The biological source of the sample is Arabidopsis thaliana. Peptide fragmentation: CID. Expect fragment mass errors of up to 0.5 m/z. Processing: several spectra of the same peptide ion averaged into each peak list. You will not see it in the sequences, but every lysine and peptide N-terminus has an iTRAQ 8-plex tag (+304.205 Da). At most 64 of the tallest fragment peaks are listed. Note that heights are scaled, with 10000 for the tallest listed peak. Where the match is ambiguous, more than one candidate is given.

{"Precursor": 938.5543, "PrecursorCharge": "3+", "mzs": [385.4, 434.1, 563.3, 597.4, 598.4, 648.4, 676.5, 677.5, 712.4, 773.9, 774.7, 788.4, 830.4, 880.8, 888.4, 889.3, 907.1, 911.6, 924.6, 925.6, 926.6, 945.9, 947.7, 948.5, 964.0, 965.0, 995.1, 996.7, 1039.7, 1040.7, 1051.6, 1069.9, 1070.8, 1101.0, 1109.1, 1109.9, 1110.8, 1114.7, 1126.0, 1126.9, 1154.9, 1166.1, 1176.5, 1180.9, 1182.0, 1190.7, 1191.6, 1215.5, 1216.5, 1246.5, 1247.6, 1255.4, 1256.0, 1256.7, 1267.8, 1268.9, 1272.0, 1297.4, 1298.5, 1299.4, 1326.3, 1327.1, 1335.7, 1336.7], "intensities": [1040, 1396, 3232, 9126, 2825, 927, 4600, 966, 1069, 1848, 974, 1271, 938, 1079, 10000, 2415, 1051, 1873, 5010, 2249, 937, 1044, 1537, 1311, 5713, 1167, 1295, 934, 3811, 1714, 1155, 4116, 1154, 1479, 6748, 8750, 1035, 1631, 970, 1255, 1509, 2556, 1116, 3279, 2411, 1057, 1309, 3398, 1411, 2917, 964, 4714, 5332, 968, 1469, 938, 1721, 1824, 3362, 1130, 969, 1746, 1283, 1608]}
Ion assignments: 385.4 y3 +IPR, 597.4 y5 +LV, 712.4 y6 +D, 924.6 y8 +VI, 1039.7 y9 +D, 1154.9 y10 +D, 1267.8 y11 +L, 907.1 y13^2 +LK, 964.0 y14^2 +L, 1069.9 y16^2 +PD, 1190.7 y18^2 +EI, 434.1 b1 +E, 563.3 b2 +E, 676.5 b3 +I, 1114.7 b7, 945.9 b11^2, 995.1 b12^2 +V, 1051.6 b13^2 +I, 1109.1 b14^2 +D, 1166.1 b15^2 +L, 1215.5 b16^2 +V, 1272.0 b17^2 +I, 648.4 a3, 888.4 b10^2 or b5, 598.4 y5 M+1, 677.5 b3 M+1, 925.6 y8 M+1, 1040.7 y9 M+1, 1268.9 y11 M+1
Proposed peptides:
- EEIPDLLKLDDVIDLVIPR, confident, 99%
Modifications: only the fixed ones | Formula: C114[13C]14H217N29[15N]2O38 | Theoretical neutral mass: 2812.6411 Da | Share of listed intensity explained: 55% | Residues whose order the peaks leave open: P4-D5, P18-R19